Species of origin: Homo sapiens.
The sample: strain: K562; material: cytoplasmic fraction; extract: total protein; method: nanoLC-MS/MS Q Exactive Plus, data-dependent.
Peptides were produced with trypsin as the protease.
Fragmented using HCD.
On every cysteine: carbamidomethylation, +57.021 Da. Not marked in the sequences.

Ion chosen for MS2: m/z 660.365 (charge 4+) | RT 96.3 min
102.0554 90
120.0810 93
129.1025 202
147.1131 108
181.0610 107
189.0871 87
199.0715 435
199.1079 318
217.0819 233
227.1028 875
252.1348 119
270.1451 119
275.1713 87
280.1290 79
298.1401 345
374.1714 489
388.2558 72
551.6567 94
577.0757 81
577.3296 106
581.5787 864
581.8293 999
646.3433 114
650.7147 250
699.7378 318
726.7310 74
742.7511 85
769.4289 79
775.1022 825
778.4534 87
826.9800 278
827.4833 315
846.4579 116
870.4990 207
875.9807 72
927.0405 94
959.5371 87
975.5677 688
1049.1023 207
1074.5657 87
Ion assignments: 102.0554 [a(1)] | 120.0810 [Imm-F] | 129.1025 [y(1)-H2O] | 147.1131 [y(1)] | 189.0871 [a(2)] | 199.0715 [b(2)-H2O] | 199.1079 [int. PE-CO] | 217.0819 [b(2)] | 227.1028 [int. PE] | 275.1713 [y(2)] | 298.1401 [b(3)-H2O] | 374.1714 [int. PEF] | 388.2558 [y(3)] | 551.6567 [y(14)+++] | 581.5787 [y(20)++++] | 581.8293 [y(20)++++ iso1] | 646.3433 [y(5)] | 650.7147 [y(17)+++] | 699.7378 [y(18)+++] | 742.7511 [y(19)+++] | 775.1022 [y(20)+++] | 778.4534 [y(13)++] | 826.9800 [y(14)++] | 827.4833 [y(14)++ iso1] | 846.4579 [y(7)] | 870.4990 [y(15)++] | 927.0405 [y(16)++] | 959.5371 [y(8)] | 975.5677 [y(17)++] | 1049.1023 [y(18)++] | 1074.5657 [y(9)]
Call: ESVPEFPLSPPKKKDLSLEEIQK
How sure: 99%
PTMs: none
Theoretical neutral mass: 2637.4265 Da
Species: Homo sapiens
Precursor neutral mass: 2637.431 Da
Order not fixed by the main ion series: E1-S2, P11-K14, S17-L18